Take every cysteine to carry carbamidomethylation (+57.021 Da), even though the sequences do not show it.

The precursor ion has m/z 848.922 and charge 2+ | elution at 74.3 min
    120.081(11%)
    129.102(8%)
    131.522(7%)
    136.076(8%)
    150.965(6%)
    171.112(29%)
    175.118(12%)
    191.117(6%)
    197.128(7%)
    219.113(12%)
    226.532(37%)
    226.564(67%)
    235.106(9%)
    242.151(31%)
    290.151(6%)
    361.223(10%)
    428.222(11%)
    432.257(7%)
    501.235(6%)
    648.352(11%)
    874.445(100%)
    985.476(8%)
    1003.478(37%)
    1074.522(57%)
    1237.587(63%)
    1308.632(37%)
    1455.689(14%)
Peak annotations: 120.081 -> imm. F; 136.076 -> imm. Y; 171.112 -> b2; 175.118 -> y1; 191.117 -> int. AF-CO; 219.113 -> int. AF; 235.106 -> int. AY; 242.151 -> b3; 290.151 -> int. AFA; 361.223 -> y3; 648.352 -> y6; 874.445 -> y8; 985.476 -> y9-H2O; 1003.478 -> y9; 1074.522 -> y10; 1237.587 -> y11; 1308.632 -> y12; 1455.689 -> y13
Call: GLAFAYAEPEGMVVSR
Conf.: confident, 99%
PTMs: none
Chemical formula: C76H117N19O23S
Share of listed intensity explained: 75%
Backbone bonds with an ion: 10 of 15
Neutral mass: 1695.829 Da

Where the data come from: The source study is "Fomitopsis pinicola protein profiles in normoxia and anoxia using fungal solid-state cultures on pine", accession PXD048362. The sample under study is from Fomitopsis pinicola. The enzyme used for digestion was trypsin. Source instrument: Orbitrap Exploris 480.